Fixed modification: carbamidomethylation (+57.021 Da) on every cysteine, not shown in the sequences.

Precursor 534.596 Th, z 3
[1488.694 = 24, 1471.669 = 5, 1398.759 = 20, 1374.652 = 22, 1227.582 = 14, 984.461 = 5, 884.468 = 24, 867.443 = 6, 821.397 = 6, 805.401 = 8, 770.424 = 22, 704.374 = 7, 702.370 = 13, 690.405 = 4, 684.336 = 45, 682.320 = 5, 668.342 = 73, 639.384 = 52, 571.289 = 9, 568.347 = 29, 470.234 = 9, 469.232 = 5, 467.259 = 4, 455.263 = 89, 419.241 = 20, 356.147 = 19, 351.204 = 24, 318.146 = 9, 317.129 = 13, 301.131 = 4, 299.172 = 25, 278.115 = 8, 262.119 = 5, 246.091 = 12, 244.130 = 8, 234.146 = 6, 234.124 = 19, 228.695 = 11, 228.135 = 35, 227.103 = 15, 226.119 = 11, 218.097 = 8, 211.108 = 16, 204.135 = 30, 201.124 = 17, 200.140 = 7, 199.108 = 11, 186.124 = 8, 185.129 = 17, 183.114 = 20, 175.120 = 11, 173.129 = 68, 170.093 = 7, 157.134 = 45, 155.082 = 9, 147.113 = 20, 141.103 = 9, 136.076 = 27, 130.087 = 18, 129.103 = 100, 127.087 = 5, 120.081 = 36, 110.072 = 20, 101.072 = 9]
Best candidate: INFDKYHP[Oxidation]GYFGK, probability 70%
Observed mass: 1600.766 Da
Peak assignments: 147.113 y1, 204.135 y2, 351.204 y3, 571.289 y5, 684.336 y6, 821.397 y7, 984.461 y8, 1227.582 y10, 1374.652 y11, 1488.694 y12, 228.135 b2, 129.103 y1-18, 130.087 y1-17, 186.124 y2-18, 1471.669 y12-17, 211.108 b2-17, 200.140 a2, 110.072 imm. H, 120.081 imm. F, 136.076 imm. Y

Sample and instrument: Sampled organism(s): Mus musculus. Enzyme: trypsin. Instrument for these spectra: Q Exactive HF. Peaks come from MaxQuant's processed lists, in which most multiply charged fragments are given as 1+.